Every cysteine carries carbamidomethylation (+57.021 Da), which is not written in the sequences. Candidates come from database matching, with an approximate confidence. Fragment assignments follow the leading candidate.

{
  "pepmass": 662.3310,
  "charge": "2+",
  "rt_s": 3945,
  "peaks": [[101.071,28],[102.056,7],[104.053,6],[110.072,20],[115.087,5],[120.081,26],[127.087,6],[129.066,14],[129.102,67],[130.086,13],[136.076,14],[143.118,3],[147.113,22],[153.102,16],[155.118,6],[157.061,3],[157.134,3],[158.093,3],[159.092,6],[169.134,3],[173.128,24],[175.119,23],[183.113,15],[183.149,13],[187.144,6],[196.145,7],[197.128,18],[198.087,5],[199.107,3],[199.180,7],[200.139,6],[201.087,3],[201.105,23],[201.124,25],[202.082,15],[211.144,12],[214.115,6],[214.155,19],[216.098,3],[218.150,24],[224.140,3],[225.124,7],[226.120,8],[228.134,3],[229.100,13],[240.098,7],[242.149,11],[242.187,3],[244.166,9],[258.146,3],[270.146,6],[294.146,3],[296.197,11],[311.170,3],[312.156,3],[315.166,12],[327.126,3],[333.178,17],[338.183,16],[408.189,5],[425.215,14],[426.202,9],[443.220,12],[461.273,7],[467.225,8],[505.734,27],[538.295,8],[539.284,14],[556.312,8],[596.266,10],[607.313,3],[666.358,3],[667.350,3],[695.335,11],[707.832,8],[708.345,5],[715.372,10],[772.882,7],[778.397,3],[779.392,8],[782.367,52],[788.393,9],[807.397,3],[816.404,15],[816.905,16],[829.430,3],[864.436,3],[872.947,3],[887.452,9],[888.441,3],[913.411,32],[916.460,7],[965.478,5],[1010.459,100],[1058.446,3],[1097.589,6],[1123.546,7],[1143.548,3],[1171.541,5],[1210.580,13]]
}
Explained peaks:
y1 175.119
y2 338.183
y3 467.225
y4 596.266
y5 695.335
y6 782.367
y7 913.411
y8 1010.459
y8^2 505.734
y9 1123.546
y10 1210.580
b2 201.124
y1-NH3 158.093
b2-H2O 183.113
b3-H2O 296.197
a2 173.128
imm(E) 102.056
imm(M) 104.053
imm(Y) 136.076
What it could be:
* ISLPMSVEEYR (0.90)
Calculated mass: 1322.6540 Da | Mass error: -5.0 ppm | Cleavages seen: 10 of 10 | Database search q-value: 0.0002

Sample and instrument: Sampled organism(s): Dreissena polymorpha. Proteolysis was carried out with trypsin. The peptides were measured on Q Exactive.